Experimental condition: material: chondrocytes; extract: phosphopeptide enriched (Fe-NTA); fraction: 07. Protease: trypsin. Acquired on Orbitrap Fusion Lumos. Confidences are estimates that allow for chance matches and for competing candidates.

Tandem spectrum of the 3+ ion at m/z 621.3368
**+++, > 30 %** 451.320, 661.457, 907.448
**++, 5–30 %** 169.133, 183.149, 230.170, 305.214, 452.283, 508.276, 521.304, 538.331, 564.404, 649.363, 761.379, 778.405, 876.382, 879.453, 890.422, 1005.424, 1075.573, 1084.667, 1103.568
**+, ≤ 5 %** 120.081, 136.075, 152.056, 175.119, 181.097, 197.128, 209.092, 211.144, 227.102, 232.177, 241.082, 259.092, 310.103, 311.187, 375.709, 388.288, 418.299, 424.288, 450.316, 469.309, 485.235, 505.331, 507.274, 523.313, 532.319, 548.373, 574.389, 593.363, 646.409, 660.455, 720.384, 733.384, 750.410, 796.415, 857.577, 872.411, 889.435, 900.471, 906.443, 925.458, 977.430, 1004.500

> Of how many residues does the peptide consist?
10 residues in total.

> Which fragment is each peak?
F immonium = 120.081; internal-PV-CO = 169.133; internal-PL-CO = 183.149; internal-PV = 197.128; internal-EP-H2O = 209.092; internal-PL = 211.144; internal-EP = 227.102; internal-EE-H2O = 241.082; internal-EE = 259.092; cleaved tag = 305.214; a1 = 424.288; y1 = 451.320; b1 = 452.283; b2-H3PO4 = 521.304; y2 = 564.404; b3-H3PO4 = 649.363; y3 = 661.457; b4-H3PO4 = 778.405; y5 = 857.577; b4 = 876.382; b5-H3PO4 = 907.448; a5 = 977.430; b6-H3PO4 = 1004.500; b5 = 1005.424; b7-H3PO4 = 1103.568

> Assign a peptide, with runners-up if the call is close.
(+304.21)-FS(+79.97)QEEPVPLK(+304.21)
ID confidence: high, 99%
Other contenders: nothing close

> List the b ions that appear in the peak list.
b1, b4 and b5.

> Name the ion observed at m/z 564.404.
At m/z 564.404: y2, corresponding to the last 2 residues (LK), charge 1+.

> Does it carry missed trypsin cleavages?
Zero missed sites.

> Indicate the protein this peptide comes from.
MKIAA0218 protein (Tatdn2, Q571H2), residues 383 to 392.